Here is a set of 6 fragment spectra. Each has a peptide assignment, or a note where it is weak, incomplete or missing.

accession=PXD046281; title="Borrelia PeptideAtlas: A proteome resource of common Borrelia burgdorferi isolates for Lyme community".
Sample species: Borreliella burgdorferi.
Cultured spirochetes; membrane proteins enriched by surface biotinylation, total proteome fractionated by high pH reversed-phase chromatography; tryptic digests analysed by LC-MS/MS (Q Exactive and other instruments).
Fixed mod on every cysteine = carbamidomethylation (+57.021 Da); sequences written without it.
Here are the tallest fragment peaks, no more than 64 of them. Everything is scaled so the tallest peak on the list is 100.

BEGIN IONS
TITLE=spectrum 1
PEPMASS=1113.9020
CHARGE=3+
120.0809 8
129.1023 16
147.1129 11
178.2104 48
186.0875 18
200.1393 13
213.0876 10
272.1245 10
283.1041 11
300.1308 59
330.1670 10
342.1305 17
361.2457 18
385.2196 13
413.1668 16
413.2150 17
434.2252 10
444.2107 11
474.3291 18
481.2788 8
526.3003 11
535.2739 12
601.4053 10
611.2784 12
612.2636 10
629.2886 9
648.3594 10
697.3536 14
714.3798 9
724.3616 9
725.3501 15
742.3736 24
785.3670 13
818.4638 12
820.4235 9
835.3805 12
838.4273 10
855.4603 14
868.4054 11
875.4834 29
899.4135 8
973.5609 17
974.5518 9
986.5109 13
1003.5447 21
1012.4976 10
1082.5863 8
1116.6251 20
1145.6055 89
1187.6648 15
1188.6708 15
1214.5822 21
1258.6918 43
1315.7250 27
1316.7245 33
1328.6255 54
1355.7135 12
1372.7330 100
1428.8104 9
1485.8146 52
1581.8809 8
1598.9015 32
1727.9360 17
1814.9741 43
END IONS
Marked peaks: no ion series assigned
Peptide call: unassigned

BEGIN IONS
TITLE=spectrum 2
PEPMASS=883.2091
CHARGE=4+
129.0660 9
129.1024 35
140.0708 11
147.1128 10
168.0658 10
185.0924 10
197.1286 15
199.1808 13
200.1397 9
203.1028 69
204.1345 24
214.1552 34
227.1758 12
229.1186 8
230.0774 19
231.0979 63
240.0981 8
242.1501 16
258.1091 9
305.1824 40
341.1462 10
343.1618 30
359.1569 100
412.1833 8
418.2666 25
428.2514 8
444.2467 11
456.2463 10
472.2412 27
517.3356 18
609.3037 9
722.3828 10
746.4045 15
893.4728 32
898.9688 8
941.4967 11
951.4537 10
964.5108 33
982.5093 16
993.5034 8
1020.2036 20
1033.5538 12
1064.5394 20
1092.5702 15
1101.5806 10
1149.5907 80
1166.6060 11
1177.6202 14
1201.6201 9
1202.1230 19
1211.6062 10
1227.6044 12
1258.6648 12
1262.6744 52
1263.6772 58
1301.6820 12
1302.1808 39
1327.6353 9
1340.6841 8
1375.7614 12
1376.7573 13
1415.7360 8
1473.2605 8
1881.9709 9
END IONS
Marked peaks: y_1 = 147.1128, y_2 = 204.1345, y_3 = 305.1824, y_4 = 418.2666, y_5 = 517.3356, y_7 = 746.4045, y_8 = 893.4728, y_9 = 964.5108, y_10 = 1092.5702, y_11 = 1149.5907, y_12 = 1262.6744, y_13 = 1375.7614, y_20^2 = 1101.5806, y_22^2 = 1201.6201, y_24^2 = 1301.6820, y_26^2 = 1415.7360, y_27^2 = 1473.2605, y_27^3 = 982.5093, y_28^3 = 1020.2036, b_2 = 231.0979, b_3 = 359.1569, b_4 = 472.2412, y_1-18 = 129.1024, b_3-18 = 341.1462, a_2 = 203.1028, a_4 = 444.2467, internal II-28 = 199.1808, internal QI-28 = 214.1552, internal II = 227.1758, internal ID = 229.1186, internal ND = 230.0774, internal EQ-18 = 240.0981, internal QI = 242.1501, internal EQ = 258.1091, y_22^2 13C = 1202.1230, y_12 13C = 1263.6772, y_13 13C = 1376.7573
Peptide call: TEQIIDN[Deamidated]ISLAEHAIFDDKILGQAFNDVLTGK
How sure: 75%
Next best: TEQIIDNISLAEHAIFDDKILGQ[Deamidated]AFNDVLTGK [10%]; TEQIIDNISLAEHAIFDDKILGQAFNDVLTGK at M+1 [10%]

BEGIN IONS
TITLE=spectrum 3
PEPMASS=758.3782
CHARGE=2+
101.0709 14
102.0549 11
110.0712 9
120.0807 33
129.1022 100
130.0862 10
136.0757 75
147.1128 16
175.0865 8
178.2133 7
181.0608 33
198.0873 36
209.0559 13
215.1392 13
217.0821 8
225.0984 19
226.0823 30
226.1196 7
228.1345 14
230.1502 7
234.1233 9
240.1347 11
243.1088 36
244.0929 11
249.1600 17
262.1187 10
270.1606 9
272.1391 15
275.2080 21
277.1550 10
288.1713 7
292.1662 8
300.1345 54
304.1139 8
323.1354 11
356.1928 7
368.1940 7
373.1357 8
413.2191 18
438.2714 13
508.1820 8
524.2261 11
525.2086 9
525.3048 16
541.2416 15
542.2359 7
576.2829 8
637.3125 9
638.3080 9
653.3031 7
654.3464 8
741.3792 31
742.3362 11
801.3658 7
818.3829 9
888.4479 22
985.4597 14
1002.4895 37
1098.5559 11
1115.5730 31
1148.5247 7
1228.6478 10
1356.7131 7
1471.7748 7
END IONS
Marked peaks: no ion series assigned
Peptide call: unassigned

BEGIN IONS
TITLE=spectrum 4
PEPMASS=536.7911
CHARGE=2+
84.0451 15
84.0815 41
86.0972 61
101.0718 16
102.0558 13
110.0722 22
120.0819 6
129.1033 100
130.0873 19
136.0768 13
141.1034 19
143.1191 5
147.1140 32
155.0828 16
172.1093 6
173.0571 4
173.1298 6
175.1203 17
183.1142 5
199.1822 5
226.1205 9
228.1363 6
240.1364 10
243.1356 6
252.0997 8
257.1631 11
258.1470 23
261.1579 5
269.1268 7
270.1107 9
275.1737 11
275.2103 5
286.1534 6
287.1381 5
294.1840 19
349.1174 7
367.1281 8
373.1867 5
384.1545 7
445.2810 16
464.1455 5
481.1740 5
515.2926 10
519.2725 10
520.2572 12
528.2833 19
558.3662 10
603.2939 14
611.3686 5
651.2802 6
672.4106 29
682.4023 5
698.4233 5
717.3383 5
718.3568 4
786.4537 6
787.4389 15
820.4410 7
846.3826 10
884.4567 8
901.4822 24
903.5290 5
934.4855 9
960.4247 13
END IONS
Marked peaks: no ion series assigned
Peptide call: unassigned

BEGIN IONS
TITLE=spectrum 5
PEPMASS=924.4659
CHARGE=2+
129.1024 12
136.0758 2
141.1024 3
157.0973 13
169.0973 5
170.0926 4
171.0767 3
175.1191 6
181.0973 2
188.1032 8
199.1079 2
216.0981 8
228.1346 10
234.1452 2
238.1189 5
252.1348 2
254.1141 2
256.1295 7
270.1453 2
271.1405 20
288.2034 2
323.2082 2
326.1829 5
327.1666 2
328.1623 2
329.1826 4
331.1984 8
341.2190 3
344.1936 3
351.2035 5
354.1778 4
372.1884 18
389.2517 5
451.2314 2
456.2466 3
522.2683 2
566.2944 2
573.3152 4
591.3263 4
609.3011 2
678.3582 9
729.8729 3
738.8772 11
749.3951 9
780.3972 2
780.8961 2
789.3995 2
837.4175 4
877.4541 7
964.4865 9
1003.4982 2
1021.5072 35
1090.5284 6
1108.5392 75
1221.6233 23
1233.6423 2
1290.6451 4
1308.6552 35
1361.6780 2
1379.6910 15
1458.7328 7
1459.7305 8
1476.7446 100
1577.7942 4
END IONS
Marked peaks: y_1 = 175.1191, y_2 = 288.2034, y_3 = 389.2517, y_4 = 591.3263, y_5 = 678.3582, y_6 = 749.3951, y_7 = 877.4541, y_8 = 964.4865, y_9 = 1021.5072, y_10 = 1108.5392, y_11 = 1221.6233, y_12 = 1308.6552, y_13 = 1379.6910, y_14 = 1476.7446, y_14^2 = 738.8772, y_15 = 1577.7942, y_15^2 = 789.3995, y_4-18 = 573.3152, y_9-18 = 1003.4982, y_10-18 = 1090.5284, y_12-18 = 1290.6451, y_13-18 = 1361.6780, y_14-18 = 1458.7328, y_14-17 = 1459.7305, y_14-18^2 = 729.8729, y_15-18^2 = 780.3972, internal PA-28 = 141.1024, internal PA = 169.0973, internal TP-18 = 181.0973, internal SQ-28 = 188.1032, internal TP = 199.1079, internal SQ = 216.0981, internal PAS-18 = 238.1189, internal TPA-18 = 252.1348, internal PAS = 256.1295, internal TPA = 270.1453, internal PASLS = 456.2466, y_15-18^2 13C = 780.8961
Peptide call: [Acetyl]-IN[Deamidated]TPASLSGSQASW[Oxidation]TLR
How sure: 85%
Next best: nothing close
Share of listed intensity explained: 76%

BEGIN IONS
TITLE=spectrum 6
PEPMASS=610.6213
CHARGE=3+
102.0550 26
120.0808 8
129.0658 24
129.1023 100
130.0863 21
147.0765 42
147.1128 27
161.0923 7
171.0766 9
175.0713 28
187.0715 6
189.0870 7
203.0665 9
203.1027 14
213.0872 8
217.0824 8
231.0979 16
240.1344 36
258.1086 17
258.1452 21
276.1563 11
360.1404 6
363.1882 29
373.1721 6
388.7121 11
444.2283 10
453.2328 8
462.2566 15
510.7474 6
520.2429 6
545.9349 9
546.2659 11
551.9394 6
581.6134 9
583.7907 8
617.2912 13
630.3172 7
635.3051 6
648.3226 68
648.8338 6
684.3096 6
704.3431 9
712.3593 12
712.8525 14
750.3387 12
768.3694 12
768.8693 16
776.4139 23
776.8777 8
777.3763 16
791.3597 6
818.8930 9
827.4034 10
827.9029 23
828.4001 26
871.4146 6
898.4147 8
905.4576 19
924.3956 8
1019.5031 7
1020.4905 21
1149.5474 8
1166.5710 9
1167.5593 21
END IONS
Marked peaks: no ion series assigned
Peptide call: unidentified